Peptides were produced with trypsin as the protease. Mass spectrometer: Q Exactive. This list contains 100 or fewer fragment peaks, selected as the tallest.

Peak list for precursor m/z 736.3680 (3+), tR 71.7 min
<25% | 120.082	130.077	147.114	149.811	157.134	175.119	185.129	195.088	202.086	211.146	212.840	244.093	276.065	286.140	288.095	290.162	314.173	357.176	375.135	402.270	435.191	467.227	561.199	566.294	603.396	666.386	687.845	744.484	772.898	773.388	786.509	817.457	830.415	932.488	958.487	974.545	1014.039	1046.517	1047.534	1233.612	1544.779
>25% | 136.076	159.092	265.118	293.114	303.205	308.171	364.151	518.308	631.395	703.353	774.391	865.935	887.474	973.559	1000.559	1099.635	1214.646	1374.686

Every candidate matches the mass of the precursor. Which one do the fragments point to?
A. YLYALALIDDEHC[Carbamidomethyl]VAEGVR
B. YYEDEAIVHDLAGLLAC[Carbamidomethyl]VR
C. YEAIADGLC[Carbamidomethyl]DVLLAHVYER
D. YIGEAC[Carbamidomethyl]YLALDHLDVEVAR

Pick C, YEAIADGLC[Carbamidomethyl]DVLLAHVYER. b and y ions that find a matching peak: 1 for A, 1 for B, 17 for C and 1 for D.

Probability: 99%
Fragment annotation: 136.076 (imm. Y) | 157.134 (int. AI-CO) | 175.119 (y1+) | 185.129 (int. AI) | 244.093 (int. ADG) | 265.118 (a2+) | 276.065 (int. C[Carbamidomethyl]D) | 286.140 (int. DGL) | 293.114 (b2+) | 314.173 (int. EAI) | 357.176 (int. IADG) | 364.151 (b3+) | 375.135 (int. C[Carbamidomethyl]DV) | 467.227 (y3+) | 566.294 (y4+) | 687.845 (y11++) | 703.353 (y5+) | 772.898 (y13++) | 774.391 (y6+) | 830.415 (y14++) | 865.935 (y15++) | 887.474 (y7+) | 1000.559 (y8+) | 1099.635 (y9+) | 1214.646 (y10+) | 1374.686 (y11+) | 1544.779 (y13+)
Further peaks fit a co-eluting peptide: HGLPLILGGDWNDGMNLVGVK (3+), giving 147.114 (y1+) | 195.088 (b2+) | 303.205 (y3+) | 308.171 (b3+) | 402.270 (y4+) | 518.308 (b5+) | 631.395 (b6+) | 817.457 (y8+) | 932.488 (y9+)